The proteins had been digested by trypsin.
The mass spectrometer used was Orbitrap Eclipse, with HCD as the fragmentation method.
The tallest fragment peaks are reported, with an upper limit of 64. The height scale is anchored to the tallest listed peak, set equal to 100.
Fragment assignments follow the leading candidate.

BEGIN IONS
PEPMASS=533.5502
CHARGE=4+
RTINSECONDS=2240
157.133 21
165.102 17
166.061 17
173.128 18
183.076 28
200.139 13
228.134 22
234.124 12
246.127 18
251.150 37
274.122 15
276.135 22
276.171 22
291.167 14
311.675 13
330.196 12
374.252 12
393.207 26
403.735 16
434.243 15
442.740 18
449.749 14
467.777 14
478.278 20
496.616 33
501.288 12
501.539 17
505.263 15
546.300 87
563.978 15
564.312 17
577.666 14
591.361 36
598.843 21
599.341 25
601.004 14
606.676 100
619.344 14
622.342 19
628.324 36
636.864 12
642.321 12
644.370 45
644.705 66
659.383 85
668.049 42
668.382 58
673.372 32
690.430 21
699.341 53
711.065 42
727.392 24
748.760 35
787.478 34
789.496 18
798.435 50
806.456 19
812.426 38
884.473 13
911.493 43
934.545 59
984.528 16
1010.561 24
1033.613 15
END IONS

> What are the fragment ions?
183.08	b2-H2O
200.14	y2-H2O
330.20	y6++
374.25	y3
467.78	y8++
501.29	y18++++
501.54	y18++++ isotope
546.30	y5
577.67	y15+++
598.84	y10++
599.34	y10++ isotope
606.68	y16+++
644.37	y17+++
644.71	y17+++ isotope
659.38	y6
668.05	y18+++
668.38	y18+++ isotope
711.07	precursor+++
787.48	y7
934.55	y8
984.53	b18-NH3++
1033.61	y9

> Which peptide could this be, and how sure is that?
1. [Acetyl]-SAISGRALHYVFKIGDRAK - almost certain, 99%